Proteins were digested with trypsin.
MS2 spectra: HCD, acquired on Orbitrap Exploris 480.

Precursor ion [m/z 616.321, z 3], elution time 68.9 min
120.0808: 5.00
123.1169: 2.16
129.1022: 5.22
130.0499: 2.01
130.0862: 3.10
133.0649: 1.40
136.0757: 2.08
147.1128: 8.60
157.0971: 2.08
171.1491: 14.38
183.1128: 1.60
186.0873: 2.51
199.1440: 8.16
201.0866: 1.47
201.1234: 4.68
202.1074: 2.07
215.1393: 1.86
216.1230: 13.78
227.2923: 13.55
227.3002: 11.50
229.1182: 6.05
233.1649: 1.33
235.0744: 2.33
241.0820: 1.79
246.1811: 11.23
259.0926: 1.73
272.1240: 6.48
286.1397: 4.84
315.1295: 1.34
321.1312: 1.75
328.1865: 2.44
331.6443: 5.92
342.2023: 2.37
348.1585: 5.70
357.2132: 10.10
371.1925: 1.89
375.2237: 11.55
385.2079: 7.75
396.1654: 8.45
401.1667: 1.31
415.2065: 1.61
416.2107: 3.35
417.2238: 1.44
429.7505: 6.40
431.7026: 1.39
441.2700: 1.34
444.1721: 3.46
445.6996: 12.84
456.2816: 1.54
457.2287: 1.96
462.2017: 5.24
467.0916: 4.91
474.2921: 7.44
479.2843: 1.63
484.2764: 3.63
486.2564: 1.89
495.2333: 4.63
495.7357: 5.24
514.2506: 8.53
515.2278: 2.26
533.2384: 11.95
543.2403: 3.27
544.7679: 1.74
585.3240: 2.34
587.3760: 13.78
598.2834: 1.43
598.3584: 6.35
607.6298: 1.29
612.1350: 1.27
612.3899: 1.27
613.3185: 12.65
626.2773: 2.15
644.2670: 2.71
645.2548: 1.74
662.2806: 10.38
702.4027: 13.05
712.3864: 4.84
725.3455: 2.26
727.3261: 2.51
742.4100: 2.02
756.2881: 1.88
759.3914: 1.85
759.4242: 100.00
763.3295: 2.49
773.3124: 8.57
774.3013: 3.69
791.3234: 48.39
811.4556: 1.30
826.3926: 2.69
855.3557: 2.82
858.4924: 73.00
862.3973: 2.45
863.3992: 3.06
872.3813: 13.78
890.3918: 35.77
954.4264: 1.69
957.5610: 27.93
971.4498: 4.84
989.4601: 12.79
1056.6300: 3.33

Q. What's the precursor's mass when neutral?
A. 1845.941 Da; that is (m/z − 1.00728) times 3.

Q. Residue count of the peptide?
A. 17 residues long.

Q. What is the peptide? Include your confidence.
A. M(+15.99)SINAEEVVVGDLVEVK
Posterior probability: 0.99

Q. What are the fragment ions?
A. y7 = 759.4242 | y8 = 858.4924 | b7 = 791.3234 | b8 = 890.3918 | y9 = 957.5610 | int. VV-CO = 171.1491 | y5 = 587.3760 | b8-H2O = 872.3813 | y6 = 702.4027 | b9 = 989.4601 | b5 = 533.2384 | y3 = 375.2237 | y2 = 246.1811 | b6 = 662.2806 | y3-H2O = 357.2132 | y1 = 147.1128 | b7-H2O = 773.3124 | int. VV = 199.1440 | int. VGDL = 385.2079 | y4 = 474.2921 | int. VGD = 272.1240 | y8²⁺ = 429.7505 | int. EV = 229.1182 | b3 = 348.1585 | b4 = 462.2017 | y1-H2O = 129.1022 | int. GDL = 286.1397 | b9-H2O = 971.4498 | int. SI = 201.1234 | b7-NH3 = 774.3013 | int. NAEE = 444.1721 | y10 = 1056.6300 | y1-NH3 = 130.0862 | b6-H2O = 644.2670 | b8-CH4SO = 826.3926 | b7-CH4SO = 727.3261 | int. NA = 186.0873 | a7 = 763.3295 | a8 = 862.3973 | int. EVV = 328.1865 | int. LVE = 342.2023 | b2 = 235.0744 | b5-H2O = 515.2278 | int. VG = 157.0971 | int. EEVV = 457.2287 | int. VVGD = 371.1925 | int. EE-H2O = 241.0820 | b6-NH3 = 645.2548 | int. EE = 259.0926 | y9²⁺ = 479.2843 | int. SI-H2O = 183.1128 | y4-H2O = 456.2816 | int. AE = 201.0866 | b6-CH4SO = 598.2834 | int. NAE = 315.1295 | int. LVEV = 441.2700

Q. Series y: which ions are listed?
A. y1, y2, y3, y4, y5, y6, y7, y8, y9 and y10.